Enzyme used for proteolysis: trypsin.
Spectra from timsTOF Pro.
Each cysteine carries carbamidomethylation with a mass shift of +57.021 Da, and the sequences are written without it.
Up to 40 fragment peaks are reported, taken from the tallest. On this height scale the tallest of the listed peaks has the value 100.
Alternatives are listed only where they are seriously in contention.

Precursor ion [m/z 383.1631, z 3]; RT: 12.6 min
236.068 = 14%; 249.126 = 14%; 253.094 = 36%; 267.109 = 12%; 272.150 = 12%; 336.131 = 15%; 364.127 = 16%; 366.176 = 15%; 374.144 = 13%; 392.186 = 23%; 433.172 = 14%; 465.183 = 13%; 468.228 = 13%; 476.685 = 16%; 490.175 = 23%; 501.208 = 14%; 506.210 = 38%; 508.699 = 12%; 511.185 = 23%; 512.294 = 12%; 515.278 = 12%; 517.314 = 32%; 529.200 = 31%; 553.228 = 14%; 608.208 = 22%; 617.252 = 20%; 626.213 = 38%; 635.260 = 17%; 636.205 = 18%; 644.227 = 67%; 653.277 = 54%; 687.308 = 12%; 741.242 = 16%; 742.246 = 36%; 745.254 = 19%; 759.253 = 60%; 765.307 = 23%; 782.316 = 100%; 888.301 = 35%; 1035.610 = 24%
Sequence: IDHEFDDEK [probable]
Elemental formula: C49H70N12O20 | Calculated monoisotopic mass: 1146.4829 Da | Error: -13.5 ppm | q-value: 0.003 | Observed mass: 1146.467 Da
Ions assigned:
366.176  b3
506.210  y4
508.699  y8-H2O^2
529.200  internal-DHEF
635.260  y5-H2O
653.277  y5
765.307  y6-NH3
782.316  y6